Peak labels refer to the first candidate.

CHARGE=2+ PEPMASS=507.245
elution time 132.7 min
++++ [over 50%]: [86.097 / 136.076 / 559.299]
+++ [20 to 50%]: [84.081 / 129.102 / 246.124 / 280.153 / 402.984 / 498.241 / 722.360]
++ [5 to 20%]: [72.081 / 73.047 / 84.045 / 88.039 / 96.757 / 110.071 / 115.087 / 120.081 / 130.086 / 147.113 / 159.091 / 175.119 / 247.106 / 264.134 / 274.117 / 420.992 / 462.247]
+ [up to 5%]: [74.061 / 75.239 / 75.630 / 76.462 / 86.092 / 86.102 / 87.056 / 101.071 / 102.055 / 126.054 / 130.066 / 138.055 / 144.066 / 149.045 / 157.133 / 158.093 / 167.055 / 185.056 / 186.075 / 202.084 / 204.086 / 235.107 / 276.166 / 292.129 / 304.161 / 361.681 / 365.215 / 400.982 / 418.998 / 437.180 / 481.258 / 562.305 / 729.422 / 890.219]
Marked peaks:
175.119,y1 +R
276.166,y2 +T
462.247,y3 +W
559.299,y4 +P
280.153,y4^2
722.360,y5 +Y
361.681,y5^2
292.129,b2 +QY
158.093,y1-NH3
274.117,b2-H2O
437.180,b3-H2O
101.071,a1
264.134,a2
498.241,precursor-H2O^2
74.061,T immonium
84.045,Q-NH3 immonium
136.076,Y immonium
159.091,W immonium
Leading candidate: QYYPWTR
Certainty: confident
Chemical formula: C49H64N12O12; Explained intensity: 41%; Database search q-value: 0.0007; Source protein: Sodium/potassium-transporting ATPase subunit beta (TRIADDRAFT_60772, B3S8X0); Protein positions: 206-212; Order not fixed by the main ion series: Q1-Y2

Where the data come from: Sample: Trichoplax sp. H2. The sample: material: whole animals. Peptides were produced with trypsin as the protease. Note that the data were acquired on Q Exactive with HCD fragmentation.